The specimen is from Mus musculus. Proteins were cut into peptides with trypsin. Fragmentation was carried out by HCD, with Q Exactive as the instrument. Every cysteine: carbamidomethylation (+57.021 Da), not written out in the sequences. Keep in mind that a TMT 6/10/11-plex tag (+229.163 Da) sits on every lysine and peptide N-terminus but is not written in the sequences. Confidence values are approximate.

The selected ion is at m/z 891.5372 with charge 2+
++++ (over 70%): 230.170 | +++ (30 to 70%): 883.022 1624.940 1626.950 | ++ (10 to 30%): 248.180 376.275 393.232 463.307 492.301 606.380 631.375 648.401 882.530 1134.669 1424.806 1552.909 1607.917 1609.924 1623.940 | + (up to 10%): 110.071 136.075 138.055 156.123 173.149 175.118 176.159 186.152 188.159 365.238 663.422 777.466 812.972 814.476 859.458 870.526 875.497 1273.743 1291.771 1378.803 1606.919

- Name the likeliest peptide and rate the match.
  1) YVRPFLNSISK: 0.99

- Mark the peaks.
  136.075 = imm(Y), 230.170 = tag ion, 365.238 = a1+, 376.275 = y1+, 393.232 = b1+, 463.307 = y2+, 492.301 = b2+, 631.375 = b3-NH3+, 648.401 = b3+, 663.422 = y4+, 777.466 = y5+, 875.497 = b5-NH3+, 882.530 = precursor-H2O++, 883.022 = precursor-NH3++, 1134.669 = y8+, 1273.743 = y9-NH3+

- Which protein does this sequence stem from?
  26S proteasome non-ATPase regulatory subunit 11 (Psmd11, Q8BG32), residues 72 to 82.

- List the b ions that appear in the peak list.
  b1, b2 and b3.

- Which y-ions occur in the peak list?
  y1, y2, y4, y5 and y8.

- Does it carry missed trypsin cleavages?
  None.